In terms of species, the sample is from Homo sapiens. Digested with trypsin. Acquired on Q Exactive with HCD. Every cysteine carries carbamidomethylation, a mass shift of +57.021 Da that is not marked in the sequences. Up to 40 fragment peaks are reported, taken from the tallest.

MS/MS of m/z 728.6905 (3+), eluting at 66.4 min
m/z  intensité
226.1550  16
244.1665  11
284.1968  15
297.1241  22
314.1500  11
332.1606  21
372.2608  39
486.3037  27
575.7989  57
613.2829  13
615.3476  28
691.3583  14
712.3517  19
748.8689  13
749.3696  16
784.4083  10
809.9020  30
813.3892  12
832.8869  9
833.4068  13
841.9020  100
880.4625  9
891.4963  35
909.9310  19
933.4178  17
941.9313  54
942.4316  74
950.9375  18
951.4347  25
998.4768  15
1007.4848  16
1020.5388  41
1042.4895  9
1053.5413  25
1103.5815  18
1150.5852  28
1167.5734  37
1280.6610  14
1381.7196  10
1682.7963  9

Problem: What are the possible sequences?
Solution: GIIW[+31.9898]GEDTLM[+15.9949]EYLENPKK, 0.90

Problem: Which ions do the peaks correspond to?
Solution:
372.2608,y(3)
486.3037,y(4)
615.3476,y(5)
891.4963,y(7)
1020.5388,y(8)
1167.5734,y(9)
1280.6610,y(10)
691.3583,y(11)++
748.8689,y(12)++
813.3892,y(13)++
1682.7963,y(14)
841.9020,y(14)++
950.9375,y(15)++
1007.4848,y(16)++
284.1968,b(3)
1103.5815,y(9)-CH4SO
809.9020,y(14)-CH4SO++
941.9313,y(15)-H2O++
942.4316,y(15)-NH3++
998.4768,y(16)-H2O++
226.1550,internal-PK
332.1606,internal-IW[+31.9898]
749.3696,y(12)++ iso1
951.4347,y(15)++ iso1

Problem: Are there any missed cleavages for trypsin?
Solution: Cleavage was missed after K17, for a total of 1.

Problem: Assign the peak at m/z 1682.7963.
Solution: The peak at m/z 1682.7963 belongs to y(14), i.e. the last 14 residues (GEDTLMEYLENPKK), charge 1+.